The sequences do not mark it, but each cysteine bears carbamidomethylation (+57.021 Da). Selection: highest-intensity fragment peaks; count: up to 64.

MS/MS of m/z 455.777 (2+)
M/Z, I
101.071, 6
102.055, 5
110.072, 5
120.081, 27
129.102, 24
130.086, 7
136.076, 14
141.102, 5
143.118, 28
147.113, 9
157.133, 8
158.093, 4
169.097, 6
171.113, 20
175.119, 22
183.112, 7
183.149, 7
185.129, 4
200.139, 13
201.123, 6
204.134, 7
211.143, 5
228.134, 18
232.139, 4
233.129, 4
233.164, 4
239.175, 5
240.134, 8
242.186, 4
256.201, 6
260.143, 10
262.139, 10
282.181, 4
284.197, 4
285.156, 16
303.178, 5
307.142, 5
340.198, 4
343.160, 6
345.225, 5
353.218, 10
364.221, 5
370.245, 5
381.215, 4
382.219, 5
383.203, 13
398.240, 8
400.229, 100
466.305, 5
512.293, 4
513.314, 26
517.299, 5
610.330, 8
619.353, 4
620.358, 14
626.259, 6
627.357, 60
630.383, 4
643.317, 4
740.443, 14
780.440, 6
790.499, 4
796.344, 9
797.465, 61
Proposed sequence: IGLNLPAGR (0.50); LGLNLPAGR (0.50)
These differ only by I and L, which have the same mass.
Precursor neutral mass: 909.539 Da
Matched peaks (top candidate): 400.229 is y(4), 797.465 is y(8), 627.357 is y(6), 143.118 is a(2), 513.314 is y(5), 175.119 is y(1), 171.113 is b(2), 228.134 is internal LN, 285.156 is internal GLN, 740.443 is y(7), 383.203 is y(4)-NH3, 200.139 is internal LN-CO, 398.240 is b(4), 610.330 is y(6)-NH3, 183.149 is internal LP-CO, 780.440 is y(8)-NH3, 256.201 is a(3), 169.097 is internal PA, 303.178 is y(3), 141.102 is internal PA-CO, 370.245 is a(4), 382.219 is y(4)-H2O, 211.143 is internal LP, 232.139 is y(2), 284.197 is b(3), 381.215 is b(4)-NH3, 158.093 is y(1)-NH3, 282.181 is internal LPA

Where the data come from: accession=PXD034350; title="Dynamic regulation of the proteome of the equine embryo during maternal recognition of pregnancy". Derived from Equus caballus. The sample: material: embryo (conceptus). Digestion enzyme: trypsin. The peptide ions were fragmented by HCD; the mass spectrometer was Q Exactive HF.